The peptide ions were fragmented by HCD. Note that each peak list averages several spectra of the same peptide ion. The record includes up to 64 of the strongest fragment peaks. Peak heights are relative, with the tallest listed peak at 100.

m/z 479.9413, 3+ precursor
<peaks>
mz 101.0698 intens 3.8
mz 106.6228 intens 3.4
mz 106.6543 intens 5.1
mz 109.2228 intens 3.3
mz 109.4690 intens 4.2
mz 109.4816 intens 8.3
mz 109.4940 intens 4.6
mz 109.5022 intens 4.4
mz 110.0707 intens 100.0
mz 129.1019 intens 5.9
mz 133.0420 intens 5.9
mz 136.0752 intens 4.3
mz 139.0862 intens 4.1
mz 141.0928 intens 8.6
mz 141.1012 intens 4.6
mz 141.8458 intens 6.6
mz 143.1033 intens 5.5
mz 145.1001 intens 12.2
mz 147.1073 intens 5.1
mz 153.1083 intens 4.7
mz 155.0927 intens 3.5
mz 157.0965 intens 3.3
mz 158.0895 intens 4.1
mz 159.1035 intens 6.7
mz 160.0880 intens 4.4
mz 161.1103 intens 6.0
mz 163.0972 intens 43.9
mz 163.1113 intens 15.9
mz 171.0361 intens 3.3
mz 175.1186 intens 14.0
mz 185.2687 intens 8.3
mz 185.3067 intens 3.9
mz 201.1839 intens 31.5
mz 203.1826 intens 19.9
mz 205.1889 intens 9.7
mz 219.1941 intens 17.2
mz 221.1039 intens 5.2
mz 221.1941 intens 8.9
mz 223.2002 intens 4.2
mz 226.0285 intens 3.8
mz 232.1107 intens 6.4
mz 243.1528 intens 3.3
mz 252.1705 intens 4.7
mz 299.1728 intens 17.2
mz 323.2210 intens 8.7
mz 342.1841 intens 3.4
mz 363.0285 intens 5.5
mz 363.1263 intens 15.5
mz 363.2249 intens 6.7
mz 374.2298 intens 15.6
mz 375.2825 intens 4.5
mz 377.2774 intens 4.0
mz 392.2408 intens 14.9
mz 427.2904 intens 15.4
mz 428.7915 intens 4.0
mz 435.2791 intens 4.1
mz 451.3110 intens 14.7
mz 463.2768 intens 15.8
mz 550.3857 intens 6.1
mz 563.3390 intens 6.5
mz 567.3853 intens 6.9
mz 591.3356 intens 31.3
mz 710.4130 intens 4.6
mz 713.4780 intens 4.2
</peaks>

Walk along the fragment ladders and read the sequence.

The neutral mass is 1436.802 Da for the 3+ precursor at m/z 479.9413.

Take water plus a proton (19.018) as the start and read the y series from the C-terminus:
y1 451.3110: +432.2932 = K(+304.21)
y2 550.3857: +99.0747 = V
y 710.4130: +160.0273 = a mass that would fit C + G
Beyond the last y ion, up to the whole peptide (MH+): 727.40 = a gap (residues unknown)

b ions: N-terminus first, starting mass one proton (1.007):
b1 392.2408: +391.2335 = S with the terminal +304.21
b2 463.2768: +71.0360 = A
b3 591.3356: +128.0588 = Q

From b 591.3356, y 710.4130 and the neutral mass: 137.07 = H

Reading, N- to C-terminus: (+304.21)-SAQH<gap 160.0273>VK(+304.21) (unresolved stretches are given as masses).

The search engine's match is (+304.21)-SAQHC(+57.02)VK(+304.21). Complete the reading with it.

C(+57.02) accounts for the 160.0273 gap (calc. 160.031).
Total: 1436.802 Da calculated, 1436.802 Da from the precursor.

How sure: 0.99
Peak labels:
imm Q 101.07
imm H 110.07
imm C(cam) 133.04
b1 392.24
a2 435.28
y1 451.31
b2 463.28
y2 550.39
a3 563.34
b3 591.34
y3 710.41